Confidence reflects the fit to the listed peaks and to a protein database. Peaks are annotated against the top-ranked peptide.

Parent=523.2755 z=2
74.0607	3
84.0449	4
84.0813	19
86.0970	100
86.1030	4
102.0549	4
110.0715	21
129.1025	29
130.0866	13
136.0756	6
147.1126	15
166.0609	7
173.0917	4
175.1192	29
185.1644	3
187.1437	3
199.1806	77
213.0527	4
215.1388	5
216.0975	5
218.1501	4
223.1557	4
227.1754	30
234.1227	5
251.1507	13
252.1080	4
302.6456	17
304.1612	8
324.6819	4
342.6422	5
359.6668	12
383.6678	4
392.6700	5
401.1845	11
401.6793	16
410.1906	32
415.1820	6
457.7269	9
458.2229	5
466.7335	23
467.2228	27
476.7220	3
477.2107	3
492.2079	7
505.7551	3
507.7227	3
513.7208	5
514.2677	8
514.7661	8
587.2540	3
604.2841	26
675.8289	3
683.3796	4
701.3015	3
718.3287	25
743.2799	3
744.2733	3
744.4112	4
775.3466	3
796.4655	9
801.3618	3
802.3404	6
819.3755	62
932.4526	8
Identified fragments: {"y1 +R": 175.1192, "y2 +E": 304.1612, "y3 +Y": 467.2228, "y4 +H": 604.2841, "y4^2": 302.6456, "y5 +N": 718.3287, "y5^2": 359.6668, "y6 +T": 819.3755, "y6^2": 410.1906, "y7 +L": 932.4526, "y7^2": 466.7335, "b2 +LL": 227.1754, "y4-17": 587.2540, "y5-17": 701.3015, "y6-18": 801.3618, "y6-17": 802.3404, "y6-18^2": 401.1845, "y6-17^2": 401.6793, "y7-18^2": 457.7269, "y7-17^2": 458.2229, "a2": 199.1806, "prec-18^2": 514.2677, "prec-17^2": 514.7661, "internal-LT-28": 187.1437, "internal-LT": 215.1388, "internal-TN": 216.0975, "internal-NH": 252.1080, "T immonium": 74.0607, "E-18 immonium": 84.0449, "L/I immonium": 86.0970, "E immonium": 102.0549, "H immonium": 110.0715, "Y immonium": 136.0756}
Peptide: LLTNHYER
Confidence: 99%
Mods: none
Elemental formula: C46H72N14O14
Theoretical neutral mass: 1044.5352 Da
Precursor mass error: +1.2 ppm
Backbone bonds with an ion: 7 of 7
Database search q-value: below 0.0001
Stretches of unproven order: none

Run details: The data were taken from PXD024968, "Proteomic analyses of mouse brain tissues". Source organism: Mus musculus. Digestion of the proteins employed trypsin. Fragment spectra were generated by HCD and measured on Q Exactive HF.